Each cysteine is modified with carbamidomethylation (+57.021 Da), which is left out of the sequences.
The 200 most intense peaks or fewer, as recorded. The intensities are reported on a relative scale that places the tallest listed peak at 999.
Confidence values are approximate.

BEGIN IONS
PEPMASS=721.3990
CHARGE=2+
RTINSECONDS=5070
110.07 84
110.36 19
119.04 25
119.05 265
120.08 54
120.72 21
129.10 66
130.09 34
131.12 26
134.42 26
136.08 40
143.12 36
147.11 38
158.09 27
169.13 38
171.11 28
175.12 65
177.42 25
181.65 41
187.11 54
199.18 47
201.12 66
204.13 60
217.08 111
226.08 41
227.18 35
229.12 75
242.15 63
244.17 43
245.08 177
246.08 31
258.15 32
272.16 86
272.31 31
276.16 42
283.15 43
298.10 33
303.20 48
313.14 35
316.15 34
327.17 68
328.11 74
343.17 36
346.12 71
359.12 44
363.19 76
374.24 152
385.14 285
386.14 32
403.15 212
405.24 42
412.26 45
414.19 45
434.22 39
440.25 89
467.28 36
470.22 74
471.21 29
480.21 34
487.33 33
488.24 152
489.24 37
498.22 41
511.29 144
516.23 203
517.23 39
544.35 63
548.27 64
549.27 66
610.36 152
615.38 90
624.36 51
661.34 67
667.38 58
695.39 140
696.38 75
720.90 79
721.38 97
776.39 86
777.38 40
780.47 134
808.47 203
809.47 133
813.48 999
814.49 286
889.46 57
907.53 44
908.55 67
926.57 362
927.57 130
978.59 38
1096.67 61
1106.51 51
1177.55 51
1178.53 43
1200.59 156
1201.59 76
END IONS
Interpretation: DETGIIPTAGIAVGK (very strong)
Modifications: none
Molecular formula: C63H108N16O22
Calculated mass: 1440.7824 Da
Error: +0.7 ppm
Share of listed intensity explained: 55%
Cleavages seen: 12 of 14
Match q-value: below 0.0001
Protein match: Conserved protein (Rv1754c, O06790)
Precursor neutral mass: 1440.783 Da
Ions assigned: 129.10 [y1-18]; 130.09 [y1-17]; 143.12 [int(GI-28)]; 147.11 [y1]; 171.11 [int(GI)]; 187.11 [y2-17]; 199.18 [int(II-28)]; 204.13 [y2]; 217.08 [a2]; 227.18 [int(II)]; 242.15 [int(AGI)]; 245.08 [b2]; 246.08 [b2 M+1]; 272.16 [int(TGI)]; 303.20 [y3]; 327.17 [int(PTAG)]; 328.11 [b3-18]; 346.12 [b3]; 374.24 [y4]; 385.14 [b4-18]; 386.14 [b4-18 M+1]; 403.15 [b4]; 440.25 [int(PTAGI)]; 487.33 [y5]; 488.24 [a5]; 489.24 [a5 M+1]; 498.22 [b5-18]; 511.29 [int(PTAGIA)]; 516.23 [b5]; 544.35 [y6]; 615.38 [y7]; 813.48 [y9]; 814.49 [y9 M+1]; 908.55 [y10-18]; 926.57 [y10]; 927.57 [y10 M+1]; 1096.67 [y12]
Probably co-isolated: IDGRPVGIVANQPTHFAGCLDINASEK [z=4] - 229.12 [b2]; 276.16 [y2]; 363.19 [y3]; 434.22 [y4]; 548.27 [y5]; 695.39 [b7]; 808.47 [b8]; 889.46 [y8]; 907.53 [b9]; 1106.51 [y10]; 1177.55 [y11]

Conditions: The sample was sourced from Mycobacterium tuberculosis H37Rv. Proteolysis was carried out with trypsin. Spectrometer: Orbitrap Eclipse.